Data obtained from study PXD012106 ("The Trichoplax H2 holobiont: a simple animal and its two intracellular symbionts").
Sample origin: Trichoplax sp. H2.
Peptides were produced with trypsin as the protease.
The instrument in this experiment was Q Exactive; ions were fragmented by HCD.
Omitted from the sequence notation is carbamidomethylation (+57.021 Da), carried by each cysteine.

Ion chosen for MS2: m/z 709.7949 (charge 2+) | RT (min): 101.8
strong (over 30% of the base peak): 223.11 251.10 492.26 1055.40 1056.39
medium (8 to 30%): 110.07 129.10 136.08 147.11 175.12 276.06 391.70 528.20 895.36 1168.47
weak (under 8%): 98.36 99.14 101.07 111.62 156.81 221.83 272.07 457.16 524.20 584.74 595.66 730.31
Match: SYICDCQPGYR, probability 0.99
Formula: C59H87N17O20S2
Precursor error: -0.2 ppm
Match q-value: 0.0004
Source protein: Mucin-like protein (TRIADDRAFT_51368, B3RIU2)
Precursor neutral mass: 1417.575 Da
Peaks accounted for:
223.11 a2
492.26 y4
1055.40 y8
251.10 b2
895.36 y7
1168.47 y9
175.12 y1
136.08 imm(Y)
276.06 int CD
528.20 y8++
101.07 imm(Q)
584.74 y9++